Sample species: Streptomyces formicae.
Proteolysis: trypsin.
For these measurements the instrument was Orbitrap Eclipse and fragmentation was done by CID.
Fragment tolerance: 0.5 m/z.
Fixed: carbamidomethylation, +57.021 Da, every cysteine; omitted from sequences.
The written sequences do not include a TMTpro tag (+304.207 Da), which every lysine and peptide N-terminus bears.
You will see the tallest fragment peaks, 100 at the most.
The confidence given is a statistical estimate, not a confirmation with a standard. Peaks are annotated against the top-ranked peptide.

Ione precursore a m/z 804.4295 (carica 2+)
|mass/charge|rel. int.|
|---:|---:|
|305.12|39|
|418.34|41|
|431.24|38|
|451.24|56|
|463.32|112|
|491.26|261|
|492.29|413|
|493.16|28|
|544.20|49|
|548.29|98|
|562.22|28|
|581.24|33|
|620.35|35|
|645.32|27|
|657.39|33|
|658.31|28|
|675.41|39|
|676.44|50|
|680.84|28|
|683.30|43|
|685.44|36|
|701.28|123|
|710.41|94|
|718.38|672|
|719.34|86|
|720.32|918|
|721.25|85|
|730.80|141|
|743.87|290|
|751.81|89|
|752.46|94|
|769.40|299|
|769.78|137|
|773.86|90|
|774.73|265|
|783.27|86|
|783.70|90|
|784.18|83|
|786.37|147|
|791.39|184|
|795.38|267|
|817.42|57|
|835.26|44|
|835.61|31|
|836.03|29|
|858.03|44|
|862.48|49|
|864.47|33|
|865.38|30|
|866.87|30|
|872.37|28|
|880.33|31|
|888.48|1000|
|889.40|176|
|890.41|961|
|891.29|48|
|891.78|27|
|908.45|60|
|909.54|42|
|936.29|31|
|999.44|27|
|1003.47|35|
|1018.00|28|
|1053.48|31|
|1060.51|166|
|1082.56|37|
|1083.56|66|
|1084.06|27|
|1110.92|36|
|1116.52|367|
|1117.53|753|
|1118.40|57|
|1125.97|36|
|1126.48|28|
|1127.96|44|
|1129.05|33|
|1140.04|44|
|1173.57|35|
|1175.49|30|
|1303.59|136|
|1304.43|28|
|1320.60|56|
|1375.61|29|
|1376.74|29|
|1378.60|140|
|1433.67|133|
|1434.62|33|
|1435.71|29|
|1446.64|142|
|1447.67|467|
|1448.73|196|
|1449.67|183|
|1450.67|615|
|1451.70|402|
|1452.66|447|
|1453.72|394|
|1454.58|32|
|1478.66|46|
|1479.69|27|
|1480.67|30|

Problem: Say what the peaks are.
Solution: 492.29 -> y_4; 718.38 -> y_6 +PE; 817.42 -> y_7 +V; 888.48 -> y_8 +A; 1003.47 -> y_9 +D; 1060.51 -> y_10 +G; 1117.53 -> y_11 +G; 491.26 -> b_1 +W; 548.29 -> b_2 +G; 720.32 -> b_4 +GD; 791.39 -> b_5 +A; 890.41 -> b_6 +V; 1116.52 -> b_8 +PE; 1173.57 -> b_9 +G; 1320.60 -> b_10 +F; 1433.67 -> b_11 +I; 701.28 -> y_6-NH3; 872.37 -> b_6-H2O; 463.32 -> a_1; 862.48 -> a_6; 795.38 -> precursor-H2O²⁺; 493.16 -> y_4 isotope; 719.34 -> y_6 isotope; 721.25 -> b_4 isotope; 889.40 -> y_8 isotope; 891.29 -> b_6 isotope; 1118.40 -> y_11 isotope; 1434.62 -> b_11 isotope

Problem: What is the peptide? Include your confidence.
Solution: WGGDAVPEGFIR (confident)

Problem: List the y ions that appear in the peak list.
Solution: y4, y6, y7, y8, y9, y10 and y11.